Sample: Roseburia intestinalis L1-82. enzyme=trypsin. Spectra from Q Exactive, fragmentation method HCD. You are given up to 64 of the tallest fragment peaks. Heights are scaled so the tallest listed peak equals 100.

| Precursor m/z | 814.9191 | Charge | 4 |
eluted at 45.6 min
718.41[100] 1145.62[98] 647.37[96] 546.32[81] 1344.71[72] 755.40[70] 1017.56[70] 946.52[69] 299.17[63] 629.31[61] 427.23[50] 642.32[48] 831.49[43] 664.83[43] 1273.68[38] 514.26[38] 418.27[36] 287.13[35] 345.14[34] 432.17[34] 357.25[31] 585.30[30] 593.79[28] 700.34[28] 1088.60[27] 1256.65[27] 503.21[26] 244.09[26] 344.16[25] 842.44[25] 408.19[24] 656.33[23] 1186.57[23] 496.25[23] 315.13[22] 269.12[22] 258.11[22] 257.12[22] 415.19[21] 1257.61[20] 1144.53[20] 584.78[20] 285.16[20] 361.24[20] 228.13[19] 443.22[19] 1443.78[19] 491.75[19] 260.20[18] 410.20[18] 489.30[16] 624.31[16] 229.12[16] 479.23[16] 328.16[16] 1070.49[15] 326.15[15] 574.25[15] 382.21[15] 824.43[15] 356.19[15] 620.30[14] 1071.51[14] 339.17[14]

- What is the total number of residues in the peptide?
  Number of residues: 37.

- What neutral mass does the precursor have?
  3255.647 Da, the result of (m/z minus 1.00728) times 4.

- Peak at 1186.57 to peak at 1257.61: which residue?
  For a gap of 71.04, the match is alanine (A), with residue mass 71.04.

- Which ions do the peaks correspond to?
  y2 +LK 260.20
y3 +T 361.24
y4 +G 418.27
y5 +A 489.30
y6 +G 546.32
y7 +T 647.37
y8 +A 718.41
y9 +L 831.49
y10 +D 946.52
y11 +A 1017.56
y12 +A 1088.60
y13 +G 1145.62
y14 +Q 1273.68
y15 +A 1344.71
y16 +V 1443.78
b3 +VAQ 299.17
b4 +G 356.19
b5 +A 427.23
b6 +S 514.26
b7 +Q 642.32
b8 +L 755.40
b9 +S 842.44
b13 1186.57
b14 +A 1257.61
y14-NH3 1256.65
b4-NH3 339.17
b5-NH3 410.20
b6-H2O 496.25
b7-H2O 624.31
b9-H2O 824.43
int. QV 228.13
int. DL 229.12
int. GAD 244.09
int. AQG 257.12
int. ADA 258.11
int. ASQ-H2O 269.12
int. AAAA 285.16
int. ASQ 287.13
int. GADA 315.13
int. AQGA 328.16
int. QGAS 344.16
int. TGAD 345.14

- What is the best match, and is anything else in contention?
  VAQGASQLSTGADAAAAGSAQVAQGAADLATGAGTLK
Est. probability: 0.99